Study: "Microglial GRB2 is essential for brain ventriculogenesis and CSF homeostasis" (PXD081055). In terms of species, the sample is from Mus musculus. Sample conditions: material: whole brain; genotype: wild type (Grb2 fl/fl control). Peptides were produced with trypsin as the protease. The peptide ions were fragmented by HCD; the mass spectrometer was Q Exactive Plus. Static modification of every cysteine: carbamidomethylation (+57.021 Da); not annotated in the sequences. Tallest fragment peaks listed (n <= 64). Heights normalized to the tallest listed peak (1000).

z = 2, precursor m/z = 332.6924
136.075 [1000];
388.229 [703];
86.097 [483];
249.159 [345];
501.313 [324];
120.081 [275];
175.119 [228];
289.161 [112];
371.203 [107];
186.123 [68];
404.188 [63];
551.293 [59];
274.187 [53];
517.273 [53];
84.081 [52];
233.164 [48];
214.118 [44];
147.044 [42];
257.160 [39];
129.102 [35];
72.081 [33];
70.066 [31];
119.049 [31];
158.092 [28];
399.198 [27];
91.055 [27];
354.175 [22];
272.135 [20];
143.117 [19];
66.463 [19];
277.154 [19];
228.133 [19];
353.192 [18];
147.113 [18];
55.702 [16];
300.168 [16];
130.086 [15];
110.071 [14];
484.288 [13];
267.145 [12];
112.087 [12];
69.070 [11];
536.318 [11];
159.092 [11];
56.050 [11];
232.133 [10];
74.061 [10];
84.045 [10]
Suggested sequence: KGFAGGK [likely]
Measured neutral mass: 663.370 Da
Fragment ions:
* 84.081 = immonium K-NH3
* 120.081 = immonium F
* 129.102 = y1-H2O
* 130.086 = y1-NH3
* 147.113 = y1
* 186.123 = b2